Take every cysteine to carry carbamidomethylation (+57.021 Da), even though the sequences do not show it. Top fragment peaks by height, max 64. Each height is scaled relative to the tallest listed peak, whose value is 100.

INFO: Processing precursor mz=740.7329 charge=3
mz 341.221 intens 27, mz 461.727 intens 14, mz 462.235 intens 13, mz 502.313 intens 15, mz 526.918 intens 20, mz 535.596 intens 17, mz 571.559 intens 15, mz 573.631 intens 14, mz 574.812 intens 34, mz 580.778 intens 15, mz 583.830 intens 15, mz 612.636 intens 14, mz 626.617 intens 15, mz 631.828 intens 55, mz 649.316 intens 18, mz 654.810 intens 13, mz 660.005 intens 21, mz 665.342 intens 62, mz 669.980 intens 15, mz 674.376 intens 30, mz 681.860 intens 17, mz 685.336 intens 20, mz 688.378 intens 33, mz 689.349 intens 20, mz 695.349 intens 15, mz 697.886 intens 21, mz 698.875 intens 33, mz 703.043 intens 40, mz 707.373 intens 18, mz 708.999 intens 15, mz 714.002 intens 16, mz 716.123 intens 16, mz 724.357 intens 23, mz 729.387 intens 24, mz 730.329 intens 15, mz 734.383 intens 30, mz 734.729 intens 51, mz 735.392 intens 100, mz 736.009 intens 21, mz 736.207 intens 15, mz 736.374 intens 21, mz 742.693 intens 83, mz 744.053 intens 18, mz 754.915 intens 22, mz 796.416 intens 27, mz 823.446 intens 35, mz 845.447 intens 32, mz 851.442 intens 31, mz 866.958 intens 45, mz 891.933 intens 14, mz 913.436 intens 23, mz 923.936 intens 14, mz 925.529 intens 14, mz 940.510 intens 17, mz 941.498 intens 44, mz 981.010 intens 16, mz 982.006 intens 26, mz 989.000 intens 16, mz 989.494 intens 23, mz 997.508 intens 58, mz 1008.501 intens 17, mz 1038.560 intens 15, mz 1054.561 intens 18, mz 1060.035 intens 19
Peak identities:
ion	m/z
y18+++	665.342
y18++	997.508
b11++	631.828
parent-H2O+++	734.729
y16++	866.958
y9-NH3	941.498
y19+++	703.043
y15++	823.446
b10++	574.812
b12++	688.378
y8	845.447
b15-NH3++	851.442
b3	341.221
y18-NH3++ 13C	989.494
y14++	754.915
y10-H2O	1054.561
y17++	940.510
b18++	981.010
y18-NH3++	989.000
b6-NH3	695.349
LNFS internal	462.235
Ranking: {"LLNFSHIVSHNLNTQAGNIK": 0.90}
PTMs: none | Elemental formula: C98H158N30O29 | Monoisotopic mass: 2219.1811 Da | Cleavages seen: 10 of 19 | Neutral mass: 2219.177 Da

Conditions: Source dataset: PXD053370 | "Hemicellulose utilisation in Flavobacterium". In terms of species, the sample is from Flavobacterium sp. F52. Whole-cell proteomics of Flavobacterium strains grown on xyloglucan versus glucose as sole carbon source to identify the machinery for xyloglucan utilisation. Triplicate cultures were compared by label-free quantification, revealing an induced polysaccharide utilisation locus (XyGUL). Sample conditions: strain: DSM2064 (UW101); material: whole cells; medium: minimal A medium with xyloglucan. The digestion used trypsin. Acquisition instrument: Orbitrap Fusion.